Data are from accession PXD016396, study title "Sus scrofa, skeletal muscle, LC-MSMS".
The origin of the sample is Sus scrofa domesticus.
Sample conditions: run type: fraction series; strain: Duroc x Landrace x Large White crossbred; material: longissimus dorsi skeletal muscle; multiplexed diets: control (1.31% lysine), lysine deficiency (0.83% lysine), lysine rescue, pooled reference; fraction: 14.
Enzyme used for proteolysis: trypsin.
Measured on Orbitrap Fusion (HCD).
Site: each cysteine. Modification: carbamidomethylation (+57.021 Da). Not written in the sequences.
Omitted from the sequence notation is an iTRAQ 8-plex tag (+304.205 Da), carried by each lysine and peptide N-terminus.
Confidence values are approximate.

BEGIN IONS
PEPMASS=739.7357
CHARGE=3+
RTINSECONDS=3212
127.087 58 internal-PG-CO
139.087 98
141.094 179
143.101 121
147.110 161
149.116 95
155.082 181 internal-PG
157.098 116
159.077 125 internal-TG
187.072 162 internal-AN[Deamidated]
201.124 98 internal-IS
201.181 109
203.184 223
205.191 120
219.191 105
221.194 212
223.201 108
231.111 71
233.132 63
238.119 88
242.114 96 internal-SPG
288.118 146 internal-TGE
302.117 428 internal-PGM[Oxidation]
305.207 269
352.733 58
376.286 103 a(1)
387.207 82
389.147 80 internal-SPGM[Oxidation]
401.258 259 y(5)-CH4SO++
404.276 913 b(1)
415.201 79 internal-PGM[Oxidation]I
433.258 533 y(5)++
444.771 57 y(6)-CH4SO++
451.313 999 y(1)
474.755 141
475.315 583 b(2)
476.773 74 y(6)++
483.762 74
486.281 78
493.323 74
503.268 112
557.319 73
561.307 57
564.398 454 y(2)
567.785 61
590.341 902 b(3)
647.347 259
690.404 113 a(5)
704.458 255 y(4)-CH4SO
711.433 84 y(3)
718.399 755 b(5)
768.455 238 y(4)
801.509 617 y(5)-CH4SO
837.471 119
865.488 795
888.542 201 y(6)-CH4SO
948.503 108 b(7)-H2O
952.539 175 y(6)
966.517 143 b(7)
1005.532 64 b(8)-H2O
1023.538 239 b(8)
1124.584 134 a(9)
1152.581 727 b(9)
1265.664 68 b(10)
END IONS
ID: VAN[Deamidated]GAFTGEISPGM[Oxidation]IK (confidence 98%)
Mods: deamidation on N3 and oxidation on M14; Formula: C84[13C]14H161N23[15N]2O30S; Calculated mass: 2216.1972 Da; Explained intensity: 71%; Bond coverage: 13 of 15; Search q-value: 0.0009; Measured neutral mass: 2216.185 Da